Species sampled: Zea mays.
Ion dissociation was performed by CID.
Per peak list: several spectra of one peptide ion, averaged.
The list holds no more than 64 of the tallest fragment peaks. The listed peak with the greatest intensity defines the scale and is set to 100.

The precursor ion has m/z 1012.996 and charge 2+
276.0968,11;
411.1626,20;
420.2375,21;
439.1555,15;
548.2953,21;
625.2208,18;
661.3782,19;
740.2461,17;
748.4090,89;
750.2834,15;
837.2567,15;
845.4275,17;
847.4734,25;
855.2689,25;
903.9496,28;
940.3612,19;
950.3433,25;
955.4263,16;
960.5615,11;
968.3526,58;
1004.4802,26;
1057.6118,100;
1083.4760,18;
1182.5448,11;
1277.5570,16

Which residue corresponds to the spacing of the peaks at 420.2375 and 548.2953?
The residue matching the gap of 128.0578 is glutamine (Q), residue mass 128.0586.

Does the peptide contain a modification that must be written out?
No modifications to list.

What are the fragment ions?
y4	420.2375
y5	548.2953
y6	661.3782
y7	748.4090
y8	847.4734
y9	960.5615
y10	1057.6118
y17++	903.9496
b3	276.0968
b4	439.1555
b6	625.2208
b7	740.2461
b8	855.2689
b9	968.3526
b12	1277.5570
b8-H2O	837.2567
b9-H2O	950.3433
a4	411.1626
a9	940.3612
prec-NH3++	1004.4802

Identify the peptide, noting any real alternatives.
#1 SMGYGEDDLPLVSLQSVSK (prob. 99%)

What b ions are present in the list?
b3, b4, b6, b7, b8, b9 and b12.

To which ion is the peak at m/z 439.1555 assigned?
The identity of the m/z 439.1555 peak is b4: the first 4 residues (SMGY), charge 1+.

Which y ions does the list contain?
y4, y5, y6, y7, y8, y9, y10 and y17.